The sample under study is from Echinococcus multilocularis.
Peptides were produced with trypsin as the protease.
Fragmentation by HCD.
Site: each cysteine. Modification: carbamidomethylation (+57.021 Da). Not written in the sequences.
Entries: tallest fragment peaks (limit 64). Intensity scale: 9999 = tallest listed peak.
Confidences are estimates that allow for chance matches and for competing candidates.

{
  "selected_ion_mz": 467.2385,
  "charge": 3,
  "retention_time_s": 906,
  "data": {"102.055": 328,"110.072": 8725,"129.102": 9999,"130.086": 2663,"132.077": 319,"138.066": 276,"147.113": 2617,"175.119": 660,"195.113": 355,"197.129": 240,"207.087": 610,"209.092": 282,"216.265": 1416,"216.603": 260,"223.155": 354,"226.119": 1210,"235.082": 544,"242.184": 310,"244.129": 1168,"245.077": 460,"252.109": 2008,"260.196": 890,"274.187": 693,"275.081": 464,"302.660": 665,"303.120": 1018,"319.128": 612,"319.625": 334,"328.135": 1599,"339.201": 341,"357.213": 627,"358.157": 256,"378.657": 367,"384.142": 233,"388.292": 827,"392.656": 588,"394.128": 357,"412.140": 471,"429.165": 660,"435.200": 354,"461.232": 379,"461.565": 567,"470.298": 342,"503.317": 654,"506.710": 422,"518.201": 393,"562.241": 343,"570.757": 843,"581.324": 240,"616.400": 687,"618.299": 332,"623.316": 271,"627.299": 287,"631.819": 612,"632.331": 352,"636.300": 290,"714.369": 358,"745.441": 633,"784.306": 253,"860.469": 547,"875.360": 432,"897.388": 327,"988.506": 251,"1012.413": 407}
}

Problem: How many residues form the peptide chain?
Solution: 11 residues in total.

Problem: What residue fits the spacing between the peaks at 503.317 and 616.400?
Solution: The peaks are 113.083 apart, matching leucine or isoleucine (L/I) with residue mass 113.084.

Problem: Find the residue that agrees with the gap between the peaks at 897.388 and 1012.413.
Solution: The residue mass of aspartate (D) is 115.027, which matches the gap of 115.025.

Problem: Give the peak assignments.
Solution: y(1) +K (147.11) | y(2) +I (260.20) | y(3) +K (388.29) | y(4) +D (503.32) | y(5) +L (616.40) | y(6) +E (745.44) | y(7) +D (860.47) | y(10)^2 +NCK (631.82) | b(2) +HN (252.11) | b(3) +C (412.14) | b(5)^2 +KD (328.14) | b(6) +E (784.31) | b(6)^2 (392.66) | b(7) +L (897.39) | b(8) +D (1012.41) | b(8)^2 (506.71) | b(9)^2 +K (570.76) | b(10)^2 +I (627.30) | y(1)-H2O (129.10) | y(1)-NH3 (130.09) | y(2)-H2O (242.18) | y(10)-NH3^2 (623.32) | b(2)-NH3 (235.08) | b(3)-H2O (394.13) | b(5)-H2O^2 (319.13) | b(5)-NH3^2 (319.63) | b(9)-NH3^2 (562.24) | b(10)-H2O^2 (618.30) | a(3) (384.14) | parent-H2O^3 (461.23) | parent-NH3^3 (461.57) | int KD (244.13) | int DE (245.08) | int NC (275.08) | int LDK (357.21) | int DEL (358.16) | int LDKI (470.30) | int NCKD (518.20) | immonium E (102.06) | immonium H (110.07)

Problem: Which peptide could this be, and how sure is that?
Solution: HNCKDELDKIK
Certainty: 99%